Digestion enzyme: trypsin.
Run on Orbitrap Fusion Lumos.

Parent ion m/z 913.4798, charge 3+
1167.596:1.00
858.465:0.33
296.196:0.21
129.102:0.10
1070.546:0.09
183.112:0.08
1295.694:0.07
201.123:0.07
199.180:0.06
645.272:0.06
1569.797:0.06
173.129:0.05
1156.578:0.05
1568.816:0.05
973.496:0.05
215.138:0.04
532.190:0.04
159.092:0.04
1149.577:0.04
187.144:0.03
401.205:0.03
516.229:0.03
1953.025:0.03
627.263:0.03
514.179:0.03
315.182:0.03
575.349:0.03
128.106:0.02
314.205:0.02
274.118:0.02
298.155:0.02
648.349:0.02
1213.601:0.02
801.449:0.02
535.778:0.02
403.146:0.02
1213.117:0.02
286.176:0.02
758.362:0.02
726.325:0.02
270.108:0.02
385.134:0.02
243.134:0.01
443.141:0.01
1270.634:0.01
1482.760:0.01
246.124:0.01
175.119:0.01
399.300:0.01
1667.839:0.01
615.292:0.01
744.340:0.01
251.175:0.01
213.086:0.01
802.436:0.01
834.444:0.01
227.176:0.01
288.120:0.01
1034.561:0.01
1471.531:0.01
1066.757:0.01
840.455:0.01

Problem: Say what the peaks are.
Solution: 175.119 is y1 | 575.349 is y5 | 801.449 is y7 | 858.465 is y8 | 973.496 is y9 | 1070.546 is y10 | 535.778 is y10 2+ | 1167.596 is y11 | 1295.694 is y12 | 648.349 is y12 2+ | 1568.816 is y14 | 834.444 is y15 2+ | 1953.025 is y18 | 1156.578 is y21 2+ | 1213.117 is y22 2+ | 201.123 is b2 | 314.205 is b3 | 840.455 is y8-H2O | 1149.577 is y11-H2O | 183.112 is b2-H2O | 296.196 is b3-H2O | 173.129 is a2 | 187.144 is int TL-CO | 199.180 is int LI-CO | 213.086 is int PD | 215.138 is int TL | 227.176 is int LI | 243.134 is int IE | 246.124 is int SW-CO | 270.108 is int PDG | 274.118 is int SW | 286.176 is int TAL | 288.120 is int DTA | 315.182 is int WK | 401.205 is int DTAL | 403.146 is int DDTA | 159.092 is immonium W

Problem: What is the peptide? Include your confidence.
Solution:
1) VTLIEDDTALVSWKPPDGPETVVTR (0.99)

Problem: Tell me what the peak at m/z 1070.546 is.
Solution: Ion: y10. m/z: 1070.546. Corresponds to the last 10 residues (PDGPETVVTR), charge 1+.

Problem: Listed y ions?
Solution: y1, y5, y7, y8, y9, y10, y11, y12, y14, y15, y18, y21 and y22.